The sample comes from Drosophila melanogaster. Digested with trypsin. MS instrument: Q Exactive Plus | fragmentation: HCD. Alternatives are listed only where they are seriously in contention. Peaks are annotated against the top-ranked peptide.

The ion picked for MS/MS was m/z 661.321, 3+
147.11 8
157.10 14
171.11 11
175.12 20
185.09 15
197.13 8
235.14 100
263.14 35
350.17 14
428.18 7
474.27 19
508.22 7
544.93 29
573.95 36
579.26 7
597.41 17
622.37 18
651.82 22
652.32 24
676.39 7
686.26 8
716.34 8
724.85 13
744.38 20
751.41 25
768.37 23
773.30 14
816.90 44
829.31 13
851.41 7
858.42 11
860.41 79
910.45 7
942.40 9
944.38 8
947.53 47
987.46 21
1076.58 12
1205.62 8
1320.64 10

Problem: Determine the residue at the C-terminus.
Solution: R (arginine).

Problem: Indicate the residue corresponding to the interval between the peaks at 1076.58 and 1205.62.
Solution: Here the gap is 129.04, a match for glutamate (E) with its residue mass of 129.04.

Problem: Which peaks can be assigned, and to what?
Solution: 175.12 [y1 +R] | 622.37 [y5] | 751.41 [y6 +E] | 947.53 [y8 +PV] | 474.27 [y8²⁺] | 1076.58 [y9 +E] | 1205.62 [y10 +E] | 1320.64 [y11 +D] | 724.85 [y12²⁺ +Q] | 768.37 [y13²⁺ +S] | 816.90 [y14²⁺ +P] | 544.93 [y14³⁺] | 860.41 [y15²⁺ +S] | 573.95 [y15³⁺] | 263.14 [b2 +YV] | 350.17 [b3 +S] | 651.82 [y11-H2O²⁺] | 716.34 [y12-NH3²⁺] | 851.41 [y15-H2O²⁺] | 235.14 [a2] | 157.10 [internal SP-CO] | 185.09 [internal SP] | 197.13 [internal PV] | 428.18 [internal PSQD] | 686.26 [internal PSQDEE] | 652.32 [y11-H2O²⁺ isotope]

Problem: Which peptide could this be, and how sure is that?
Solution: YVSPSQDEEPVEGYKVR (confidence 0.99)